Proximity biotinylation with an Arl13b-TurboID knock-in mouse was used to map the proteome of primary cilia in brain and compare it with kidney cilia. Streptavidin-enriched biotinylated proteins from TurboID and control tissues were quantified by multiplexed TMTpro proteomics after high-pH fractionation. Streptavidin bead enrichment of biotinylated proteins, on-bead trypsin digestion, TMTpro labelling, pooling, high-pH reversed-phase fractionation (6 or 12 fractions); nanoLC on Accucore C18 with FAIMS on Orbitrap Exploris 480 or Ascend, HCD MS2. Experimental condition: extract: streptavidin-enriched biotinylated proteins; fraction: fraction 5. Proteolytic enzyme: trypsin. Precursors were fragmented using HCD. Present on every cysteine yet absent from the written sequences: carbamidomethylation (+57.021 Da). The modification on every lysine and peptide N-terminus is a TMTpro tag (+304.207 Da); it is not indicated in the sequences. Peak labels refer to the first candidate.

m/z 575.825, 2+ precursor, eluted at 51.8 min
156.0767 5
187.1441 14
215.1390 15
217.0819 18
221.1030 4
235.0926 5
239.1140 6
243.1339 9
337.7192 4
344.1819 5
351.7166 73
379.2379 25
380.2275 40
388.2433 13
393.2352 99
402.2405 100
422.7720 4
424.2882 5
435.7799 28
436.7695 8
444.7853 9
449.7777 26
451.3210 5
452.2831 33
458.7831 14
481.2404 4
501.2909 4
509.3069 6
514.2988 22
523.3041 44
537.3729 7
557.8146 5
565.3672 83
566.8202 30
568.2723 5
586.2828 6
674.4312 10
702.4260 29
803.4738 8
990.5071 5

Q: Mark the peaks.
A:
  235.0926 y2 +ES
  586.2828 y5 +HTL
  452.2831 b1 +F
  565.3672 b2 +I
  702.4260 b3 +H
  803.4738 b4 +T
  402.2405 b4²⁺
  458.7831 b5²⁺ +L
  523.3041 b6²⁺ +E
  217.0819 y2-H2O
  568.2723 y5-H2O
  393.2352 b4-H2O²⁺
  449.7777 b5-H2O²⁺
  514.2988 b6-H2O²⁺
  424.2882 a1
  537.3729 a2
  674.4312 a3
  566.8202 precursor-H2O²⁺
  187.1441 TL-CO internal
  215.1390 TL internal
  221.1030 HT-H2O internal
  239.1140 HT internal
  243.1339 LE internal
  344.1819 TLE internal
  481.2404 HTLE internal

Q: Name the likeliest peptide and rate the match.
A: {"FIHTLES": "secure"}

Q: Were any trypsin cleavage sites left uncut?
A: Count: 0.

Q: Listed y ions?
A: y2 and y5.

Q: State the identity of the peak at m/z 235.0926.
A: Ion: y2. m/z: 235.0926. Corresponds to the last 2 residues (ES), charge 1+.